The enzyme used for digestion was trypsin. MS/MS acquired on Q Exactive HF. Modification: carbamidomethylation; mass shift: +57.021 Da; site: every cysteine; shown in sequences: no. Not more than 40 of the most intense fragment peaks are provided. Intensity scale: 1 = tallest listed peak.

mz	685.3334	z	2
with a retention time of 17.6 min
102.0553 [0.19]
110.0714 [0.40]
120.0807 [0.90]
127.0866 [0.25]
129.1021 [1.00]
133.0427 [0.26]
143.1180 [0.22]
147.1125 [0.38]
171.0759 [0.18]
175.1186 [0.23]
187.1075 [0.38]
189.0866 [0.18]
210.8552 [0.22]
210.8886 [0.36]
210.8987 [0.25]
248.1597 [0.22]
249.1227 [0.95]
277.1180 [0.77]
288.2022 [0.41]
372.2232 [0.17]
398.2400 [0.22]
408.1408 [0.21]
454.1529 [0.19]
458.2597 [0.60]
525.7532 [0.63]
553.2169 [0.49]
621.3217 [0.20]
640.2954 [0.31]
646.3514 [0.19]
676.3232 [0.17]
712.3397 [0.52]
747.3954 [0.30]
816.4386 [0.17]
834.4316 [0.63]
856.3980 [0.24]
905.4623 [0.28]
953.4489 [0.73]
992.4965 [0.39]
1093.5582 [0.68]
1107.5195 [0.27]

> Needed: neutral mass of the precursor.
It comes to 1368.652 Da, via (m/z − 1.00728) × 2.

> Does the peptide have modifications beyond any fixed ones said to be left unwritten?
No.

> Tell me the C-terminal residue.
Lysine (K)

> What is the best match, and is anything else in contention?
{"FETSASTGQNVTK": 0.99}

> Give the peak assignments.
147.1125 -> y1; 248.1597 -> y2; 646.3514 -> y6; 747.3954 -> y7; 834.4316 -> y8; 905.4623 -> y9; 992.4965 -> y10; 1093.5582 -> y11; 277.1180 -> b2; 129.1021 -> y1-H2O; 249.1227 -> a2; 676.3232 -> precursor-H2O++; 102.0553 -> imm(E); 120.0807 -> imm(F)

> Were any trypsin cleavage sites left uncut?
None were missed.